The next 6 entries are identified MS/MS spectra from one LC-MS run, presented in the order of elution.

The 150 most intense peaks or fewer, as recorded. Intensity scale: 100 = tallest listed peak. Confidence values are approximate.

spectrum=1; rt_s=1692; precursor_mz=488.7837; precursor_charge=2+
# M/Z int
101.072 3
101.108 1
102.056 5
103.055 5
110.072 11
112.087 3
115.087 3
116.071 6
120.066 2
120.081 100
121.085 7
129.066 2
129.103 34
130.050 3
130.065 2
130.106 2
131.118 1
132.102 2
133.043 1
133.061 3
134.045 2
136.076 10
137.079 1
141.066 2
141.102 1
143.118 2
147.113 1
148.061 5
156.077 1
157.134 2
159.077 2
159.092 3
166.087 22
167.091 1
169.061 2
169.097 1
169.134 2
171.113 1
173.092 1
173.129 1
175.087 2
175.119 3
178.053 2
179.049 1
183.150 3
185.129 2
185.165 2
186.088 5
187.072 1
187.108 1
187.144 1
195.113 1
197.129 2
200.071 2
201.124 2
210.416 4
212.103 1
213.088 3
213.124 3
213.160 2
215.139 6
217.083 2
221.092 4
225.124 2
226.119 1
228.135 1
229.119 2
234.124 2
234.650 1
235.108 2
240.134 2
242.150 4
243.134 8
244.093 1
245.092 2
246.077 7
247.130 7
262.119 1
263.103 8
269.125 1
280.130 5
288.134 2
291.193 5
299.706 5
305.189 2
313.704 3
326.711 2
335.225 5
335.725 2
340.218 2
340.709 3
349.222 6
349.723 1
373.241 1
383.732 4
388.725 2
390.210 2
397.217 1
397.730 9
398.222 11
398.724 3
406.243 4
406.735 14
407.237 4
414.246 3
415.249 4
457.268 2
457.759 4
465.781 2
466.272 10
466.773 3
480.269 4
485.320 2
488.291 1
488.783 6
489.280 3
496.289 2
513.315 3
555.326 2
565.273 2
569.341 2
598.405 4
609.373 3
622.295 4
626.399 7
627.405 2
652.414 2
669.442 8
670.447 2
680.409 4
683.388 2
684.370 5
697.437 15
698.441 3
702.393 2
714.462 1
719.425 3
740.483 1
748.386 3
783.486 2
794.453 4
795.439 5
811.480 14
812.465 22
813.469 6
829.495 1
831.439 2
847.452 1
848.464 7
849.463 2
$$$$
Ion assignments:
* 166.087 = y1+ +F
* 280.130 = y2+ +N
* 719.425 = y6+
* 848.464 = y7+ +E
* 414.246 = b3+ +KER
* 513.315 = b4+ +V
* 626.399 = b5+ +L
* 313.704 = b5++
* 697.437 = b6+ +A
* 349.222 = b6++
* 811.480 = b7+ +N
* 406.243 = b7++
* 262.119 = y2-H2O+
* 263.103 = y2-NH3+
* 702.393 = y6-NH3+
* 831.439 = y7-NH3+
* 240.134 = b2-H2O+
* 397.217 = b3-NH3+
* 496.289 = b4-NH3+
* 609.373 = b5-NH3+
* 305.189 = b5-NH3++
* 680.409 = b6-NH3+
* 340.218 = b6-H2O++
* 340.709 = b6-NH3++
* 794.453 = b7-NH3+
* 397.730 = b7-NH3++
* 101.108 = a1+
* 485.320 = a4+
* 598.405 = a5+
* 669.442 = a6+
* 783.486 = a7+
* 480.269 = prec-NH3++
* 488.783 = prec++
* 157.134 = internal LA-CO
* 185.129 = internal LA
* 185.165 = internal VL-CO
* 186.088 = internal AN
* 213.160 = internal VL
* 102.056 = imm(E)
* 112.087 = imm(R-NH3)
* 120.081 = imm(F)
* 121.085 = imm(F) isotope
* 167.091 = y1+ isotope
* 349.723 = b6++ isotope
* 489.280 = prec++ isotope
* 627.405 = b5+ isotope
* 670.447 = a6+ isotope
* 698.441 = b6+ isotope
* 849.463 = y7+ isotope
Call: KERVLANF
How sure: almost certain, 99%

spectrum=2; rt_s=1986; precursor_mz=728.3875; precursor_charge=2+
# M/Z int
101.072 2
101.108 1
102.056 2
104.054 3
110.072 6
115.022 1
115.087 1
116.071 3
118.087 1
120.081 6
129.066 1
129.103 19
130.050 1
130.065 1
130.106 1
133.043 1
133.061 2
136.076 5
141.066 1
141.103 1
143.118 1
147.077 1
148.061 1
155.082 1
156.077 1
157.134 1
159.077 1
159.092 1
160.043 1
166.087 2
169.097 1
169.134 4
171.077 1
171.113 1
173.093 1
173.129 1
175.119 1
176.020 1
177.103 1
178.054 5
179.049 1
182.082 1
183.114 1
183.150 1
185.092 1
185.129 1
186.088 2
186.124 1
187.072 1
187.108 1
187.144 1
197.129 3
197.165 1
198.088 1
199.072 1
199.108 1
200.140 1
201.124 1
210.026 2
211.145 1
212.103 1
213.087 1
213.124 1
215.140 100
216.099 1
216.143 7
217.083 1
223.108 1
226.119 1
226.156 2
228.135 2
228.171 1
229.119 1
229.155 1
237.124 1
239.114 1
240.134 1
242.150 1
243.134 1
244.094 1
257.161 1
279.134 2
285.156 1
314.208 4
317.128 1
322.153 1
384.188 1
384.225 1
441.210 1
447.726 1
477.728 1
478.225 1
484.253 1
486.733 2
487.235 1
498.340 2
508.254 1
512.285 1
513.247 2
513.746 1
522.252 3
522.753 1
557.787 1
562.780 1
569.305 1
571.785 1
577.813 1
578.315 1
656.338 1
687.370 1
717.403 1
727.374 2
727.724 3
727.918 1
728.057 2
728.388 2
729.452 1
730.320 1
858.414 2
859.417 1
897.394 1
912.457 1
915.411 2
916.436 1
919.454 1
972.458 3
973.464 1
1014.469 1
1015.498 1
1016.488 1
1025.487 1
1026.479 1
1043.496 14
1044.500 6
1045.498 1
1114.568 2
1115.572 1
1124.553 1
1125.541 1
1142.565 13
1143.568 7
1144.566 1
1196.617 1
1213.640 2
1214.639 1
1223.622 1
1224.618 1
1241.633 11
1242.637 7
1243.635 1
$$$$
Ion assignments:
* 118.087 = y1+ +V
* 215.140 = y2+ +P
* 314.208 = y3+ +V
* 226.156 = b2+ +KP
* 384.225 = b4+ +TG
* 512.285 = b5+ +Q
* 569.305 = b6+ +G
* 656.338 = b7+ +S
* 858.414 = b9+ +AM
* 972.458 = b11+ +GG
* 486.733 = b11++
* 1043.496 = b12+ +A
* 522.252 = b12++
* 1142.565 = b13+ +V
* 571.785 = b13++
* 1241.633 = b14+ +V
* 197.129 = y2-H2O+
* 477.728 = b11-H2O++
* 1025.487 = b12-H2O+
* 513.247 = b12-H2O++
* 1124.553 = b13-H2O+
* 1125.541 = b13-NH3+
* 562.780 = b13-H2O++
* 1223.622 = b14-H2O+
* 101.108 = a1+
* 1015.498 = a12+
* 1114.568 = a13+
* 1213.640 = a14+
* 728.388 = prec++
* 129.066 = internal GA
* 141.066 = internal TG-H2O
* 143.118 = internal AV-CO
* 159.077 = internal TG
* 171.113 = internal AV
* 186.088 = internal GQ
* 198.088 = internal GSA-H2O
* 199.108 = internal PT
* 216.099 = internal GSA
* 228.135 = internal GAV
* 285.156 = internal GGAV
* 317.128 = internal AMGG
* 384.188 = internal PTGQ
* 441.210 = internal PTGQG
* 101.072 = imm(Q)
* 104.054 = imm(M)
* 216.143 = y2+ isotope
* 487.235 = b11++ isotope
* 513.746 = b12-H2O++ isotope
* 522.753 = b12++ isotope
* 859.417 = b9+ isotope
* 973.464 = b11+ isotope
* 1044.500 = b12+ isotope
* 1045.498 = b12+ 2nd isotope
* 1115.572 = a13+ isotope
* 1143.568 = b13+ isotope
* 1144.566 = b13+ 2nd isotope
* 1214.639 = a14+ isotope
* 1224.618 = b14-H2O+ isotope
* 1242.637 = b14+ isotope
* 1243.635 = b14+ 2nd isotope
Call: KPTGQGSAMGGAVVPV
How sure: almost certain, 99%

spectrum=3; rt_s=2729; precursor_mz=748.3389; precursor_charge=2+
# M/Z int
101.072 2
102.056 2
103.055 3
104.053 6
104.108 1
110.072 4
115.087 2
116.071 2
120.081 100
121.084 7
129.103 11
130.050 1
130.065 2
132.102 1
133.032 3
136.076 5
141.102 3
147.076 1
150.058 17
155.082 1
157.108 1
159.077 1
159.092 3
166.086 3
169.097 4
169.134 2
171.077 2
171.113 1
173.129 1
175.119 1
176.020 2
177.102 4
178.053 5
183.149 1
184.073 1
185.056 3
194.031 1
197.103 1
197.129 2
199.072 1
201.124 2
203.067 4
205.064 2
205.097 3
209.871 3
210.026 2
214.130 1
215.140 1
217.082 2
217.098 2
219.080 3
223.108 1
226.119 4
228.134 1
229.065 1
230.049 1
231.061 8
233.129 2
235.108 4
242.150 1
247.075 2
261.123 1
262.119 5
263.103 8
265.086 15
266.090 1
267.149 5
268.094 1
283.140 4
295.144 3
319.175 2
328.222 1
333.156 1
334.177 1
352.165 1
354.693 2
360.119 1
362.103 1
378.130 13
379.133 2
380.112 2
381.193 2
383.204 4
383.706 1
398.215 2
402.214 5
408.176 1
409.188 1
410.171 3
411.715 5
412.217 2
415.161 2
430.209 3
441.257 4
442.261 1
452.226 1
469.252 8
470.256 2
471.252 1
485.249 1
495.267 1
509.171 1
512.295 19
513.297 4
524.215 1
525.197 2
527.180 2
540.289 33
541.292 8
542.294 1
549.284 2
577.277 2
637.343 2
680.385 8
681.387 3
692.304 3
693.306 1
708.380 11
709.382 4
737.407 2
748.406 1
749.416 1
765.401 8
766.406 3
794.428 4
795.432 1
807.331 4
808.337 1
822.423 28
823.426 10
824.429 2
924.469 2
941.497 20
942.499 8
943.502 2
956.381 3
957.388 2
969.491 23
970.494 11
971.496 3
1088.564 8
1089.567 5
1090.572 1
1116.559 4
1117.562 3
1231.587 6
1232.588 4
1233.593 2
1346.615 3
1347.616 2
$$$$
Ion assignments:
* 150.058 = y1+ +M
* 265.086 = y2+ +D
* 380.112 = y3+ +D
* 527.180 = y4+ +F
* 956.381 = y9+
* 214.130 = b2+ +RG
* 398.215 = b4+ +PS
* 469.252 = b5+ +A
* 540.289 = b6+ +A
* 637.343 = b7+ +P
* 319.175 = b7++
* 708.380 = b8+ +A
* 354.693 = b8++
* 765.401 = b9+ +G
* 383.204 = b9++
* 822.423 = b10+ +G
* 411.715 = b10++
* 969.491 = b11+ +F
* 485.249 = b11++
* 1116.559 = b12+ +F
* 1231.587 = b13+ +D
* 1346.615 = b14+ +D
* 247.075 = y2-H2O+
* 362.103 = y3-H2O+
* 509.171 = y4-H2O+
* 197.103 = b2-NH3+
* 381.193 = b4-NH3+
* 452.226 = b5-NH3+
* 441.257 = a5+
* 512.295 = a6+
* 680.385 = a8+
* 737.407 = a9+
* 794.428 = a10+
* 941.497 = a11+
* 1088.564 = a12+
* 141.102 = internal AP-CO
* 155.082 = internal GP
* 159.077 = internal SA
* 169.097 = internal AP
* 177.102 = internal GF-CO
* 203.067 = internal DD-CO
* 205.097 = internal GF
* 226.119 = internal PAG
* 231.061 = internal DD
* 235.108 = internal FD-CO
* 262.119 = internal GGF
* 263.103 = internal FD
* 267.149 = internal FF-CO
* 283.140 = internal PAGG
* 295.144 = internal FF
* 333.156 = internal AGGF
* 352.165 = internal GFF
* 378.130 = internal FDD
* 409.188 = internal GGFF
* 410.171 = internal FFD
* 430.209 = internal PAGGF
* 525.197 = internal FFDD
* 577.277 = internal PAGGFF
* 104.053 = imm(M)
* 120.081 = imm(F)
* 121.084 = imm(F) isotope
* 266.090 = y2+ isotope
* 379.133 = internal FDD isotope
* 383.706 = b9++ isotope
* 412.217 = b10++ isotope
* 442.261 = a5+ isotope
* 470.256 = b5+ isotope
* 513.297 = a6+ isotope
* 541.292 = b6+ isotope
* 542.294 = b6+ 2nd isotope
* 681.387 = a8+ isotope
* 709.382 = b8+ isotope
* 766.406 = b9+ isotope
* 795.432 = a10+ isotope
* 823.426 = b10+ isotope
* 824.429 = b10+ 2nd isotope
* 942.499 = a11+ isotope
* 943.502 = a11+ 2nd isotope
* 957.388 = y9+ isotope
* 970.494 = b11+ isotope
* 971.496 = b11+ 2nd isotope
* 1089.567 = a12+ isotope
* 1090.572 = a12+ 2nd isotope
* 1117.562 = b12+ isotope
* 1232.588 = b13+ isotope
* 1233.593 = b13+ 2nd isotope
* 1347.616 = b14+ isotope
Call: RGPSAAPAGGFFDDM
How sure: almost certain, 99%

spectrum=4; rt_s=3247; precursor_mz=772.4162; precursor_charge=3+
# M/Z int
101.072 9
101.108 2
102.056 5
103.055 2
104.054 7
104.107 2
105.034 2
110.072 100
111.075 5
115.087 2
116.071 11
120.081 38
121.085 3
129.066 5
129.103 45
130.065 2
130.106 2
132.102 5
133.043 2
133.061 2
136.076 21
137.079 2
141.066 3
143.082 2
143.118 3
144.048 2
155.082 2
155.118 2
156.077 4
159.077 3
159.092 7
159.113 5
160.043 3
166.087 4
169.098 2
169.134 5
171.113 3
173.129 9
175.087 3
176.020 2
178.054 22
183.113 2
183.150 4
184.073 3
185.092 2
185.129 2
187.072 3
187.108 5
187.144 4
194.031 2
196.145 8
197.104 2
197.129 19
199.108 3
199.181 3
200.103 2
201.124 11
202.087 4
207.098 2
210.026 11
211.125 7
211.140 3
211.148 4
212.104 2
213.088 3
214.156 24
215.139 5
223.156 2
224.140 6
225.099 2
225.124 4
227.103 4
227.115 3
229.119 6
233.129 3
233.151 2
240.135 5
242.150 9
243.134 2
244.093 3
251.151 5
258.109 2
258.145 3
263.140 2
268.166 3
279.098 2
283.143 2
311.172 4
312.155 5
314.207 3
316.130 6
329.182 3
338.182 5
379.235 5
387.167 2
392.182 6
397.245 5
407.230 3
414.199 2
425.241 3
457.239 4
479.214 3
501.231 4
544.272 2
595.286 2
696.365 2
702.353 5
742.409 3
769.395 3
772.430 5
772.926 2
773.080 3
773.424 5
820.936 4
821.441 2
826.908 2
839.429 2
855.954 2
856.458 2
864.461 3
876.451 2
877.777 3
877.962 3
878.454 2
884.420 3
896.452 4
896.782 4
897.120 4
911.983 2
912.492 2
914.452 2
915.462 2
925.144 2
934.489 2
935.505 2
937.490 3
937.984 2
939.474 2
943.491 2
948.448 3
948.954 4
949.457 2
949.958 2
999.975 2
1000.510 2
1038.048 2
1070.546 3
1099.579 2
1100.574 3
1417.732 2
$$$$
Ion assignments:
* 207.098 = y2+ +ST
* 457.239 = y4+ +HI
* 544.272 = y5+ +S
* 914.452 = y9+
* 1070.546 = y11+ +GV
* 855.954 = y17++
* 937.490 = y18++ +Y
* 242.150 = b2+ +QL
* 329.182 = b3+ +S
* 102.056 = y1-H2O+
* 896.452 = y9-H2O+
* 224.140 = b2-H2O+
* 225.124 = b2-NH3+
* 311.172 = b3-H2O+
* 312.155 = b3-NH3+
* 425.241 = b4-NH3+
* 702.353 = b6-H2O+
* 943.491 = b8-H2O+
* 1000.510 = b9-H2O+
* 1099.579 = b10-H2O+
* 1100.574 = b10-NH3+
* 820.936 = b16-H2O++
* 877.962 = b17-NH3++
* 101.072 = a1+
* 214.156 = a2+
* 258.109 = internal AAD
* 314.207 = internal LSL
* 338.182 = internal LSH
* 392.182 = internal LYD
* 414.199 = internal DIQG
* 479.214 = internal SLYD
* 101.108 = imm(K)
* 110.072 = imm(H)
* 136.076 = imm(Y)
* 111.075 = imm(H) isotope
* 137.079 = imm(Y) isotope
* 821.441 = b16-H2O++ isotope
* 856.458 = y17++ isotope
* 937.984 = y18++ isotope
Call: QLSLYDIQGVKGVAADLSHIST
How sure: highly likely, 90%

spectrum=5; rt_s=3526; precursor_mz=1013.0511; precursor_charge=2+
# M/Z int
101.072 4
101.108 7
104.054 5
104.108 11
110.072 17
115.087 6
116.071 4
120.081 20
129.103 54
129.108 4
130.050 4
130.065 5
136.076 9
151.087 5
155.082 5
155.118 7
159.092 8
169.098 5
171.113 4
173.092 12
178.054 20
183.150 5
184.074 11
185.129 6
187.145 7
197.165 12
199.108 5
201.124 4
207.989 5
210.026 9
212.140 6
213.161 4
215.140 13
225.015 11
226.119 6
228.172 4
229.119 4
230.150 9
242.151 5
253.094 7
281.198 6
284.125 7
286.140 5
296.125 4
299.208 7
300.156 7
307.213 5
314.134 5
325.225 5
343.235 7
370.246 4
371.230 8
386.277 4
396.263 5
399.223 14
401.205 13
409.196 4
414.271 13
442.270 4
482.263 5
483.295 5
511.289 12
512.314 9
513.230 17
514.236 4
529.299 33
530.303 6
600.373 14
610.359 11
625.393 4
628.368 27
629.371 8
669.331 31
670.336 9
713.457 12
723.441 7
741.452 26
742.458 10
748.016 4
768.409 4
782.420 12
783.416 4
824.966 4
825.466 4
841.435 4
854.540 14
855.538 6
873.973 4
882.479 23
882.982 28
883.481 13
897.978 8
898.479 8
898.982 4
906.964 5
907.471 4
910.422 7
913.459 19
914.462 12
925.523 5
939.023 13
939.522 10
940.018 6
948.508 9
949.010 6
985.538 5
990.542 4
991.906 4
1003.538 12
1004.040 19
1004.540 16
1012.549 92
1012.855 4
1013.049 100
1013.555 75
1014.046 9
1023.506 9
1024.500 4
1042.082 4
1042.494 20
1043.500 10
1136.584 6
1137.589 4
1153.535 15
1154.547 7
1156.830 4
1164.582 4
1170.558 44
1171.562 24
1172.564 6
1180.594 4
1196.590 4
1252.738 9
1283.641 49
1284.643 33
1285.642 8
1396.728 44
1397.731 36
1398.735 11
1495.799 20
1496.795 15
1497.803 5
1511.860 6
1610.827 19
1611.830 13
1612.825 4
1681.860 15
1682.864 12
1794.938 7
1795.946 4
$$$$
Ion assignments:
* 513.230 = y4+
* 669.331 = y5+ +R
* 782.420 = y6+ +I
* 913.459 = y7+ +M
* 1042.494 = y8+ +E
* 1170.558 = y9+ +Q
* 1283.641 = y10+ +I
* 1396.728 = y11+ +L
* 1495.799 = y12+ +V
* 1610.827 = y13+ +D
* 1681.860 = y14+ +A
* 841.435 = y14++
* 1794.938 = y15+ +L
* 897.978 = y15++
* 948.508 = y16++ +T
* 230.150 = b2+ +KT
* 343.235 = b3+ +L
* 414.271 = b4+ +A
* 529.299 = b5+ +D
* 628.368 = b6+ +V
* 741.452 = b7+ +L
* 854.540 = b8+ +I
* 1511.860 = b13+
* 824.966 = b14++ +H
* 882.479 = b15++ +D
* 939.023 = b16++ +L
* 130.050 = y1-H2O+
* 1153.535 = y9-NH3+
* 212.140 = b2-H2O+
* 325.225 = b3-H2O+
* 396.263 = b4-H2O+
* 511.289 = b5-H2O+
* 610.359 = b6-H2O+
* 723.441 = b7-H2O+
* 873.973 = b15-NH3++
* 101.108 = a1+
* 386.277 = a4+
* 600.373 = a6+
* 713.457 = a7+
* 1003.538 = prec-H2O++
* 1004.040 = prec-NH3++
* 1012.549 = prec++
* 185.129 = internal LA
* 187.145 = internal TL-CO
* 201.124 = internal DL-CO
* 213.161 = internal VL
* 215.140 = internal TL
* 229.119 = internal DL
* 242.151 = internal IQ
* 253.094 = internal HD
* 286.140 = internal ADV
* 300.156 = internal LAD
* 399.223 = internal LADV
* 401.205 = internal TLAD
* 409.196 = internal RHD
* 101.072 = imm(Q)
* 104.054 = imm(M)
* 110.072 = imm(H)
* 514.236 = y4+ isotope
* 530.303 = b5+ isotope
* 629.371 = b6+ isotope
* 670.336 = y5+ isotope
* 742.458 = b7+ isotope
* 825.466 = b14++ isotope
* 855.538 = b8+ isotope
* 882.982 = b15++ isotope
* 883.481 = b15++ 2nd isotope
* 898.479 = y15++ isotope
* 898.982 = y15++ 2nd isotope
* 914.462 = y7+ isotope
* 939.522 = b16++ isotope
* 940.018 = b16++ 2nd isotope
* 949.010 = y16++ isotope
* 1004.540 = prec-NH3++ isotope
* 1013.049 = prec++ isotope
* 1013.555 = prec++ 2nd isotope
* 1043.500 = y8+ isotope
* 1154.547 = y9-NH3+ isotope
* 1171.562 = y9+ isotope
* 1172.564 = y9+ 2nd isotope
* 1284.643 = y10+ isotope
* 1285.642 = y10+ 2nd isotope
* 1397.731 = y11+ isotope
* 1398.735 = y11+ 2nd isotope
* 1496.795 = y12+ isotope
* 1497.803 = y12+ 2nd isotope
* 1611.830 = y13+ isotope
* 1612.825 = y13+ 2nd isotope
* 1682.864 = y14+ isotope
* 1795.946 = y15+ isotope
Call: KTLADVLIQEMIRHDLE as its M+1 isotope
How sure: almost certain, 99%

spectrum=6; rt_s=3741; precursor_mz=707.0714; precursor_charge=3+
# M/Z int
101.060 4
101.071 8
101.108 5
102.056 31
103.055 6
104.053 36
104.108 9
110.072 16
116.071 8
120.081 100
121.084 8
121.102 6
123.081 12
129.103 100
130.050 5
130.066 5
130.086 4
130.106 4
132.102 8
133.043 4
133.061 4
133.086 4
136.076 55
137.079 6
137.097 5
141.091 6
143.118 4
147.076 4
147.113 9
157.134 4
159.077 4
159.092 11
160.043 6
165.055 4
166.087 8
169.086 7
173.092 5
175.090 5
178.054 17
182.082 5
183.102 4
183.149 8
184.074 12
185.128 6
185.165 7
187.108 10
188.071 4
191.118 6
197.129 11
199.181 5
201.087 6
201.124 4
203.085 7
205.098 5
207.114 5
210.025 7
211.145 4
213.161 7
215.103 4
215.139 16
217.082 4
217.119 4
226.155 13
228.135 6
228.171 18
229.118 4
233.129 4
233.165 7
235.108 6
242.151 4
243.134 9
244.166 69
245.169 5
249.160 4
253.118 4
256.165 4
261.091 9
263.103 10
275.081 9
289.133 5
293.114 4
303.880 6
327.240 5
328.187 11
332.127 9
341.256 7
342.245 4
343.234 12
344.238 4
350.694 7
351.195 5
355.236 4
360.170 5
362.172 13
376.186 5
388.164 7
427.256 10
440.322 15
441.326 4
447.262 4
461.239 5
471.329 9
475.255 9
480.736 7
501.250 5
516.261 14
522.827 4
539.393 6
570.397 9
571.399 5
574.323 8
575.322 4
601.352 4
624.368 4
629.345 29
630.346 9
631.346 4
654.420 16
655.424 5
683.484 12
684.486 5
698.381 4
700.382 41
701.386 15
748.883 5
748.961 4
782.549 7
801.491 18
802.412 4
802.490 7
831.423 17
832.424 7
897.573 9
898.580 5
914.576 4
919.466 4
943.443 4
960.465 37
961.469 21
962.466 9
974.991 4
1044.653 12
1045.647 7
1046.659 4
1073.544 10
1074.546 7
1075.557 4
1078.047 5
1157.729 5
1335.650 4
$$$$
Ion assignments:
* 147.113 = y1+ +K
* 244.166 = y2+ +P
* 343.234 = y3+ +V
* 471.329 = y4+ +K
* 570.397 = y5+ +V
* 683.484 = y6+ +I
* 342.245 = y6++
* 782.549 = y7+ +V
* 897.573 = y8+ +D
* 1044.653 = y9+ +F
* 522.827 = y9++
* 1157.729 = y10+ +I
* 289.133 = b2+ +KC[+57.0215]
* 516.261 = b5+ +GGL
* 629.345 = b6+ +I
* 700.382 = b7+ +A
* 350.694 = b7++
* 831.423 = b8+ +M
* 960.465 = b9+ +E
* 480.736 = b9++
* 1073.544 = b10+ +I
* 1335.650 = b12+ +FD
* 129.103 = y1-H2O+
* 130.086 = y1-NH3+
* 226.155 = y2-H2O+
* 943.443 = b9-NH3+
* 101.108 = a1+
* 601.352 = a6+
* 228.135 = internal GGL
* 275.081 = internal C[+57.0215]GG
* 327.240 = internal VKV
* 328.187 = internal DVI
* 332.127 = internal AME
* 341.256 = internal IVK
* 355.236 = internal GLIA
* 362.172 = internal FDV
* 376.186 = internal IFD
* 388.164 = internal C[+57.0215]GGL
* 427.256 = internal DVIV
* 440.322 = internal VIVK
* 475.255 = internal IFDV
* 102.056 = imm(E)
* 104.053 = imm(M)
* 120.081 = imm(F)
* 133.043 = imm(C(cam))
* 121.084 = imm(F) isotope
* 245.169 = y2+ isotope
* 344.238 = y3+ isotope
* 351.195 = b7++ isotope
* 441.326 = internal VIVK isotope
* 571.399 = y5+ isotope
* 630.346 = b6+ isotope
* 631.346 = b6+ 2nd isotope
* 684.486 = y6+ isotope
* 701.386 = b7+ isotope
* 832.424 = b8+ isotope
* 898.580 = y8+ isotope
* 961.469 = b9+ isotope
* 962.466 = b9+ 2nd isotope
* 1045.647 = y9+ isotope
* 1046.659 = y9+ 2nd isotope
* 1074.546 = b10+ isotope
* 1075.557 = b10+ 2nd isotope
Call: KC[+57.0215]GGLIAMEIFDVIVKVPK as its M+2 isotope
How sure: almost certain, 99%

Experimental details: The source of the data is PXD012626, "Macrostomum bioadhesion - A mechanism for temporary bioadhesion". organism=Macrostomum lignano. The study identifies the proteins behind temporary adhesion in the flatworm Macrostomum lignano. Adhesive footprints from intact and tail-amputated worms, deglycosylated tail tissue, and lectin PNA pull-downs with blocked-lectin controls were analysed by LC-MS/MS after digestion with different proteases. Sample conditions: strain: DV1; material: tail tissue; extract: deglycosylated. Digestion was done with Lys-N. For these measurements the instrument was Q Exactive and fragmentation was done by HCD.